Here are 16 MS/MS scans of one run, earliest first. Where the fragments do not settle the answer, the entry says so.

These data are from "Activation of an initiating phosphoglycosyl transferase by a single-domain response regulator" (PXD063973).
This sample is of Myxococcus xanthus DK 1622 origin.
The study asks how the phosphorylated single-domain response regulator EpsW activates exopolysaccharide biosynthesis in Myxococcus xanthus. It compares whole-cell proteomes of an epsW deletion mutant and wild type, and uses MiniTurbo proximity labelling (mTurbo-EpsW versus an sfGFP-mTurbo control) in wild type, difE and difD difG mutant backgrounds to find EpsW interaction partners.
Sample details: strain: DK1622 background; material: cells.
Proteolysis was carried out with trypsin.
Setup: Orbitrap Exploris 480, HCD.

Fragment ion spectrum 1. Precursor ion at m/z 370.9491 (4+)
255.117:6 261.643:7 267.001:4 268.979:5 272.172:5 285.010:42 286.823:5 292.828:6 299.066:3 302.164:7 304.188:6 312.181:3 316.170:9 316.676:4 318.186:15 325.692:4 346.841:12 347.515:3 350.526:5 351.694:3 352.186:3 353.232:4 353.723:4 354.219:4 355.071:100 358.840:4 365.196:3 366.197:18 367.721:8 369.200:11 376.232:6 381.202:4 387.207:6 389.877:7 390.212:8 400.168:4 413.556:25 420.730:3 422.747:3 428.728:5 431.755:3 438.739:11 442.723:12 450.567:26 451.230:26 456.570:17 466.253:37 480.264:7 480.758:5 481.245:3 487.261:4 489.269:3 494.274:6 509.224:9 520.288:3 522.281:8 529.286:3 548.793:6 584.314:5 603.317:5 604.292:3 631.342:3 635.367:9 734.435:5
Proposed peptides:
#1 LEAAHDKIHPGHR, 99%
Precursor mass error: -1.5 ppm; Share of listed intensity explained: 27%; Cleavages seen: 10 of 12; Organism: Myxococcus xanthus; Precursor neutral mass: 1479.767 Da
Annotation:
mz,ion
302.164,y5++
312.181,y2
366.197,y9+++
369.200,y3
389.877,y10+++
390.212,y10+++ M+1
413.556,y11+++
422.747,y7++
456.570,y12+++
466.253,y4
480.264,y8++
494.274,int. HDKI
548.793,y9++
584.314,y10++
603.317,y5

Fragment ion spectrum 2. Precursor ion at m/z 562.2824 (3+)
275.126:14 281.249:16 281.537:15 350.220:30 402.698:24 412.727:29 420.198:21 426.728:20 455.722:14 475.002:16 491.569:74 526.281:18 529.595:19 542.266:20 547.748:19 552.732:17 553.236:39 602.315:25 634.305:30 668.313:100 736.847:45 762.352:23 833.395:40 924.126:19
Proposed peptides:
#1 VLHHDLHAQAGMAER, 90%
Precursor mass error: -0.6 ppm; Share of listed intensity explained: 64%; Cleavages seen: 6 of 14; Precursor neutral mass: 1683.825 Da
Annotation:
mz,ion
275.126,int. HH
350.220,b3
426.728,b7++
491.569,y13+++
526.281,b9++
542.266,y10++
602.315,b5
634.305,y6
668.313,y12++
736.847,y13++
762.352,y7
833.395,y8

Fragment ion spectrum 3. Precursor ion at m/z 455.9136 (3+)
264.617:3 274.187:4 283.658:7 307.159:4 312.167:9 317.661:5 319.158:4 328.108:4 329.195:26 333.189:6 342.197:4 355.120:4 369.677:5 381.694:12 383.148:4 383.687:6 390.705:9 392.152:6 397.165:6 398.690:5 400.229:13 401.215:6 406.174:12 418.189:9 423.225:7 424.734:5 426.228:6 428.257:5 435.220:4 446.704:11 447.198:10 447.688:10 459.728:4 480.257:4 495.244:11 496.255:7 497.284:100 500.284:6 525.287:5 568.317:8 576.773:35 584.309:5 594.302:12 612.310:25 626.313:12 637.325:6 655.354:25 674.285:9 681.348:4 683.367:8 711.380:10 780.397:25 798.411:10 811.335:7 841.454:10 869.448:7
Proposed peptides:
#1 ARPEGTVSAPAPGR, 90%
Precursor mass error: +2.1 ppm; Share of listed intensity explained: 52%; Cleavages seen: 6 of 13; Organism: Myxococcus xanthus; Precursor neutral mass: 1364.719 Da
Annotation:
mz,ion
312.167,y3-NH3
329.195,y3
390.705,b8-H2O++
400.229,y4
426.228,b9-H2O++
480.257,y5-NH3
497.284,y5
568.317,y6
594.302,b6-H2O
612.310,b6
655.354,y7
683.367,p++
711.380,b7
780.397,b8-H2O
798.411,b8
841.454,a9
869.448,b9

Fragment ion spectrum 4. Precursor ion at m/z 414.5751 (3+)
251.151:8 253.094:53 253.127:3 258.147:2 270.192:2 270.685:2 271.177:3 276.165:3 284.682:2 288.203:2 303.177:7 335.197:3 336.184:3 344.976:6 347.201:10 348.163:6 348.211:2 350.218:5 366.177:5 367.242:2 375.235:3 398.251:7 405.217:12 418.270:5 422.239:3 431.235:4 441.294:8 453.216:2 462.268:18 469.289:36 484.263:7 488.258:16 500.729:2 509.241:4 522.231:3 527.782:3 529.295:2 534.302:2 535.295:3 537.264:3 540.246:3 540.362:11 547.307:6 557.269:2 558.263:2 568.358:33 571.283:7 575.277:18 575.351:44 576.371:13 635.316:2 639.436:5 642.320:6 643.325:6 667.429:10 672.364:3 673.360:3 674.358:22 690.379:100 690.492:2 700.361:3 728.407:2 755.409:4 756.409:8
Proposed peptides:
#1 RLQAVVSGQGAR, 99%
Precursor mass error: +2.8 ppm; Share of listed intensity explained: 28%; Cleavages seen: 9 of 11; Organism: Myxococcus xanthus; Precursor neutral mass: 1240.703 Da
Annotation:
mz,ion
270.192,b2
276.165,b5-NH3++
284.682,b5++
303.177,y3
398.251,b3
431.235,y4
441.294,a4
469.289,b4
488.258,y5
534.302,b11++
540.362,a5
558.263,y6-NH3
568.358,b5
667.429,b6
674.358,y7
Likely also present: HDLSSLR (2+), giving b2 253.094, y2 288.203, b3 366.177, y3 375.235, y4 462.268, b5 540.246, y5 575.351, y6 690.379

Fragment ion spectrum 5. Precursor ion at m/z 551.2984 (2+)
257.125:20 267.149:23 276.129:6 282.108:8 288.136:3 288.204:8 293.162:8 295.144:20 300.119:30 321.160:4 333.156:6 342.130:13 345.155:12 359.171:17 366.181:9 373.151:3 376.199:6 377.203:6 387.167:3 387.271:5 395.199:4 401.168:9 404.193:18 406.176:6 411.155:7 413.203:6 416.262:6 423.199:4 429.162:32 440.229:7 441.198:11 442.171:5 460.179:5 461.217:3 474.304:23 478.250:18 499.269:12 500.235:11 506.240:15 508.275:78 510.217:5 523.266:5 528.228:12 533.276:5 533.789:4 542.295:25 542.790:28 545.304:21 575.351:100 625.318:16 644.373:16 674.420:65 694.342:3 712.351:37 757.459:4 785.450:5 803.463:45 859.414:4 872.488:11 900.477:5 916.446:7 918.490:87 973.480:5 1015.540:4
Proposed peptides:
#1 QTDLVEAVAR, 90%
Precursor mass error: -0.3 ppm; Share of listed intensity explained: 12%; Cleavages seen: 5 of 9; Organism: Myxococcus xanthus; Precursor neutral mass: 1100.582 Da
Annotation:
mz,ion
416.262,y4
441.198,b4-NH3
542.295,p-H2O++
542.790,p-NH3++
545.304,y5
644.373,y6
757.459,y7
872.488,y8
Likely also present: SPDEVTSVLR (2+), giving y2 288.204, b3 300.119, y3 387.271, b4 429.162, y4 474.304, b5 528.228, y5 575.351, y6 674.420, y7 803.463, y8 918.490, y9 1015.540

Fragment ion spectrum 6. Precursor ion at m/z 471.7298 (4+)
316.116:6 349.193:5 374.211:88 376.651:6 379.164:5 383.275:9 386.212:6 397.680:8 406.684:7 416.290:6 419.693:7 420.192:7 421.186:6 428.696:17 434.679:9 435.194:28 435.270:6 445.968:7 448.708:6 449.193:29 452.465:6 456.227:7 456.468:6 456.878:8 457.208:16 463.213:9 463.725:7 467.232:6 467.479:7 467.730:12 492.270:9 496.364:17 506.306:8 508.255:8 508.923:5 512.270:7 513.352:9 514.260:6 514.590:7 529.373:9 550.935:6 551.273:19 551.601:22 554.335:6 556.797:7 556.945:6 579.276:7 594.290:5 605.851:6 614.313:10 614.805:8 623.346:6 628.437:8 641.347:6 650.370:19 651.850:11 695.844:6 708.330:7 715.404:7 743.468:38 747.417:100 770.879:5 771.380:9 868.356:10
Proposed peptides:
#1 NTQEMEKFREELMAK, 90%
Precursor mass error: -0.9 ppm; Share of listed intensity explained: 9%; Cleavages seen: 4 of 14; Organism: Myxococcus xanthus; Precursor neutral mass: 1882.890 Da
Annotation:
mz,ion
349.193,y3
467.232,p-H2O++++
467.479,p-NH3++++
467.730,p-NH3++++ M+1
512.270,y8++
514.260,y12+++
514.590,y12+++ M+1
556.945,y13+++
770.879,y12++
771.380,y12++ M+1

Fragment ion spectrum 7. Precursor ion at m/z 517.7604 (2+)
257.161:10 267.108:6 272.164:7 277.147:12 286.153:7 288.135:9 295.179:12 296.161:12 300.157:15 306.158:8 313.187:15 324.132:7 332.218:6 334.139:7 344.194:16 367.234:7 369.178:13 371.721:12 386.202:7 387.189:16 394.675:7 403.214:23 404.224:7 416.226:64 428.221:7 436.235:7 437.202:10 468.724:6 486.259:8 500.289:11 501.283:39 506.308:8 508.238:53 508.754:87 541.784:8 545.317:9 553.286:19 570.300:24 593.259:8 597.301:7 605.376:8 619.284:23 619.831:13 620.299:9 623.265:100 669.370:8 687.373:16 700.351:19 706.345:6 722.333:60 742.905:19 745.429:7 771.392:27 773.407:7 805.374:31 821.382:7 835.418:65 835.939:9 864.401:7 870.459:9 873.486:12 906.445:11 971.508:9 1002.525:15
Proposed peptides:
#1 QALVDAMMR, 99%
Precursor mass error: +1.3 ppm; Share of listed intensity explained: 39%; Cleavages seen: 7 of 8; Organism: Myxococcus xanthus; Precursor neutral mass: 1033.506 Da
Annotation:
mz,ion
295.179,b3-H2O
296.161,b3-NH3
306.158,y2
313.187,b3
437.202,y3
508.238,y4
508.754,p-H2O++
623.265,y5
722.333,y6
835.418,y7
906.445,y8
Likely also present: TLEGHEQSVLTVAFHPSGR (4+), giving y4 416.226, y5 553.286, y6 700.351, y7 771.392, y8 870.459, y9 971.508

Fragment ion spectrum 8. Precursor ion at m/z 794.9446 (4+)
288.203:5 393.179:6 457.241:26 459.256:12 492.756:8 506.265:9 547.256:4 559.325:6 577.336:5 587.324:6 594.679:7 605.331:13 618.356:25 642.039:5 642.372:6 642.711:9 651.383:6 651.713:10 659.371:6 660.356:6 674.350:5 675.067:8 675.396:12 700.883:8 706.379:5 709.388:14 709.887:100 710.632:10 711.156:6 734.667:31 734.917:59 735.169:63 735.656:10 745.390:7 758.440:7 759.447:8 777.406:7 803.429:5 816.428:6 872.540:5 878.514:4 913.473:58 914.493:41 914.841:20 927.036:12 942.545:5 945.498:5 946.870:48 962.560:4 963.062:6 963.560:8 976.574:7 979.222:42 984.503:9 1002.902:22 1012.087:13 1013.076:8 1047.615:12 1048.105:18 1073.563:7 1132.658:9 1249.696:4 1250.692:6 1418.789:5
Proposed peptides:
#1 AVAPPPVPRPSAPARPAPPPVAVAPAADAAELR, 90%
Precursor mass error: -3.9 ppm; Share of listed intensity explained: 56%; Cleavages seen: 14 of 32; Organism: Myxococcus xanthus; Precursor neutral mass: 3175.749 Da
Annotation:
mz,ion
288.203,y2
457.241,y9++
492.756,y10++
559.325,y5
577.336,b18+++
618.356,y13-H2O++
642.039,b20+++
642.372,b20+++ M+1
642.711,b20+++ M+2
674.350,y6
675.067,b21+++
675.396,b21+++ M+1
734.667,y30++++
734.917,y30++++ M+1
735.169,y30++++ M+2
745.390,y7
816.428,y8
913.473,y9
946.870,y29+++
962.560,b20++
963.062,b20++ M+1
963.560,b20++ M+2
979.222,y30+++
984.503,y10
1002.902,y31+++
1012.087,b21++
1047.615,b22++
1132.658,b24++

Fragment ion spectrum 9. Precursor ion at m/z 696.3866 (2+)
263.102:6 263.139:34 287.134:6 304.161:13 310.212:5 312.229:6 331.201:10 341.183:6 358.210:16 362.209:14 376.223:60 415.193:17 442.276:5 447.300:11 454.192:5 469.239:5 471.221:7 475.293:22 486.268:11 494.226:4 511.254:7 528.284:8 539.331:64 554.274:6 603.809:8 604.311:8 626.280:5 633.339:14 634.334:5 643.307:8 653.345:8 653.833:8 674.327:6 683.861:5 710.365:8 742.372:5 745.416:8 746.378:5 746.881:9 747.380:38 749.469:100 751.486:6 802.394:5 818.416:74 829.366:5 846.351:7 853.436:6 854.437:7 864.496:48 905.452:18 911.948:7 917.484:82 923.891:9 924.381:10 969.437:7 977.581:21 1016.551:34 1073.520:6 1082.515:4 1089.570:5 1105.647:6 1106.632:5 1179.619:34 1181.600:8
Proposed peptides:
#1 LVYVVANFQNPK, 99%
Precursor mass error: -1.6 ppm; Share of listed intensity explained: 42%; Cleavages seen: 8 of 11; Organism: Myxococcus xanthus; Precursor neutral mass: 1390.759 Da
Annotation:
mz,ion
341.183,y3-NH3
358.210,y3
362.209,int. VYV
376.223,b3
447.300,a4
469.239,y4-NH3
475.293,b4
486.268,y4
633.339,y5
747.380,y6
818.416,y7
917.484,y8
1016.551,y9
1179.619,y10

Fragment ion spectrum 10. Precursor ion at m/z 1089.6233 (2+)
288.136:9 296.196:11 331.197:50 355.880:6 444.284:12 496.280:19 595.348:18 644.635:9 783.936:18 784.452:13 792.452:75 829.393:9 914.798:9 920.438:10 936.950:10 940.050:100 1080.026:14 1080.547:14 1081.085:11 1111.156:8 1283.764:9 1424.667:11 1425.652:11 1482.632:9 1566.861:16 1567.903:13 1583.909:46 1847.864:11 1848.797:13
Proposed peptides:
#1 VAEPVVPPAPSAIPPGLRPSAR, 60%
#2 something else, 40%
Precursor neutral mass: 2177.232 Da
Annotation:
mz,ion
296.196,int. PVV
496.280,b5
595.348,b6
792.452,y16++
940.050,y19++
1583.909,y16

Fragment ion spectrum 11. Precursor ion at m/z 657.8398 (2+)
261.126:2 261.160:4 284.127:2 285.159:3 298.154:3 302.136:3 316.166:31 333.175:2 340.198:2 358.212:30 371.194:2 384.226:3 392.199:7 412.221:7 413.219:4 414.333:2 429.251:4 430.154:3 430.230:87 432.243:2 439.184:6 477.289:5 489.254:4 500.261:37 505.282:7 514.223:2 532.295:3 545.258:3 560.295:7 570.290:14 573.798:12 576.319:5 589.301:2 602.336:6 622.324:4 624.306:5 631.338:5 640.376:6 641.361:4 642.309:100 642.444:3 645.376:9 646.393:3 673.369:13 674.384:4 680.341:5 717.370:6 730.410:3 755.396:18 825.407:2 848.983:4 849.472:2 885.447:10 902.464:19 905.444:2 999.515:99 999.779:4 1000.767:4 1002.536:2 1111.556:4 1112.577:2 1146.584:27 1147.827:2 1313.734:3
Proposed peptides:
#1 APFPFIPDPEGK, 99%
Precursor mass error: -0.4 ppm; Share of listed intensity explained: 84%; Cleavages seen: 10 of 11; Organism: Myxococcus xanthus; Precursor neutral mass: 1313.665 Da
Annotation:
mz,ion
261.160,int. FI
298.154,b3-H2O
316.166,b3
333.175,y3
358.212,int. PFI
392.199,int. FPF
412.221,y4-H2O
413.219,b4
430.230,y4
439.184,int. PDPE
489.254,int. PFPF
500.261,y9++
505.282,int. FPFI
532.295,a5
545.258,y5
560.295,b5
570.290,int. PFIPD
573.798,y10++
602.336,int. PFPFI
622.324,y11++
624.306,y6-H2O
642.309,y6
645.376,a6
673.369,b6
755.396,y7
885.447,b8
902.464,y8
999.515,y9
1111.556,b10
1146.584,y10

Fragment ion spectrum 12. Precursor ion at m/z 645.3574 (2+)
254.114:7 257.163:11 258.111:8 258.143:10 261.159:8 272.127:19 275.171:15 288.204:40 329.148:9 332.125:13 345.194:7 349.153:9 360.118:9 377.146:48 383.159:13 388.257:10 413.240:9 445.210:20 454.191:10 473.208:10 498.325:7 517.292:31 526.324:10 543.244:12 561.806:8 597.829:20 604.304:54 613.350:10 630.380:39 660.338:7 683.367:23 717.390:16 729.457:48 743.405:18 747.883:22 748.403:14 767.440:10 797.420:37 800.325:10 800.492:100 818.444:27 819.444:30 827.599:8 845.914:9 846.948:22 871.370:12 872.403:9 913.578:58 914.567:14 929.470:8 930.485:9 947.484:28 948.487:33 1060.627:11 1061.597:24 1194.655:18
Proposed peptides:
#1 DNFLAVLELQK, 99%
Precursor mass error: -1.9 ppm; Share of listed intensity explained: 39%; Cleavages seen: 8 of 10; Organism: Myxococcus xanthus; Precursor neutral mass: 1288.700 Da
Annotation:
mz,ion
257.163,y2-H2O
258.143,y2-NH3
275.171,y2
349.153,a3
360.118,b3-NH3
377.146,b3
388.257,y3
413.240,int. AVLE
473.208,b4-NH3
517.292,y4
613.350,y5-NH3
630.380,y5
660.338,b6
729.457,y6
800.492,y7
913.578,y8
1060.627,y9

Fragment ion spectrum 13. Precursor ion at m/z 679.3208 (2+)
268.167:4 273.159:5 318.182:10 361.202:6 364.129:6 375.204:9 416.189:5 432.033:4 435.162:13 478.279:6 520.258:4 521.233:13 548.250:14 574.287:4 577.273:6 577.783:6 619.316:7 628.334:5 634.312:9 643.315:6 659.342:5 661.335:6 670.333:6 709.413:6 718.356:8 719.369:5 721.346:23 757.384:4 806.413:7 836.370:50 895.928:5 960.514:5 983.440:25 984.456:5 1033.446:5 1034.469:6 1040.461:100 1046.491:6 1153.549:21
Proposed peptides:
#1 GFLGFDSLC[Carbamidomethyl]WR, 99%
Precursor mass error: -1.1 ppm; Share of listed intensity explained: 61%; Cleavages seen: 8 of 10; Organism: Myxococcus xanthus; Precursor neutral mass: 1356.627 Da
Annotation:
mz,ion
318.182,b3
361.202,y2
375.204,b4
521.233,y3
577.273,y9++
634.312,y4
721.346,y5
836.370,y6
983.440,y7
1040.461,y8
1153.549,y9

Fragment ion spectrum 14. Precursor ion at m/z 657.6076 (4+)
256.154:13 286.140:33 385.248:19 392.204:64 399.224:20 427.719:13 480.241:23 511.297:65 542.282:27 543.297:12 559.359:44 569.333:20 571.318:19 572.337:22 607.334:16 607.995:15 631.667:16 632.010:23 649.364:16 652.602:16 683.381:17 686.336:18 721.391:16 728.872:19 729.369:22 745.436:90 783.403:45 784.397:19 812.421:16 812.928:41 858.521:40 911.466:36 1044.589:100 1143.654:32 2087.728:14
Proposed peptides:
#1 VLPAPVDLQPFTPEVLGAPDGEPLR, 60%
#2 something else, 40%
Precursor neutral mass: 2626.401 Da
Annotation:
mz,ion
392.204,y7++
399.224,int. EVLG
427.719,y8++
559.359,b6-H2O
571.318,y5
686.336,y6
783.403,y7
911.466,y9
Likely also present: VAVGELWSLIAR (2+), giving b6 569.333, y6 745.436, y7 858.521, y9 1044.589, y10 1143.654

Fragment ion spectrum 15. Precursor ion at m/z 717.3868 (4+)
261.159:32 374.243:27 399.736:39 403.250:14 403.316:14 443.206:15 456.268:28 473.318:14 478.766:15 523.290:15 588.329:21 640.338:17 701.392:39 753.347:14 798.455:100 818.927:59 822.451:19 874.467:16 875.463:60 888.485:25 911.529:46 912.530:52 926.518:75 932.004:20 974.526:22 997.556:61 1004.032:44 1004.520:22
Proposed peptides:
#1 LFLVTQGSQAADGAAGPTAIAGAPLWGLGR, 90%
Precursor mass error: +1.5 ppm; Share of listed intensity explained: 42%; Cleavages seen: 8 of 29; Organism: Myxococcus xanthus; Precursor neutral mass: 2865.518 Da
Annotation:
mz,ion
261.159,b2
374.243,b3
399.736,y7++
473.318,b4
588.329,y5
798.455,y7
926.518,y9
974.526,b9
997.556,y10

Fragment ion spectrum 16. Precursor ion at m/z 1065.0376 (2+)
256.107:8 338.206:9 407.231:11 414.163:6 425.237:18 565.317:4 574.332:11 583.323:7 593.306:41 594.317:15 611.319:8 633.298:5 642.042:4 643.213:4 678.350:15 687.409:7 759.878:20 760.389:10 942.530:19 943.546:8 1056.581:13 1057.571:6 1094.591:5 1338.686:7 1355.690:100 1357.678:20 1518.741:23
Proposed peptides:
#1 [Gln->pyro-Glu]-QILSWYPSDNPGTLTNLAR, 90%
Precursor mass error: +0.8 ppm; Share of listed intensity explained: 78%; Cleavages seen: 8 of 18; Organism: Myxococcus xanthus; Precursor neutral mass: 2128.061 Da
Annotation:
mz,ion
338.206,b3
407.231,b4-H2O
414.163,int. PSDN
425.237,b4
574.332,y5
583.323,a5
593.306,b5-H2O
611.319,b5
678.350,y13++
687.409,y6
759.878,y14++
942.530,y9
1056.581,y10
1338.686,y13-NH3
1355.690,y13
1518.741,y14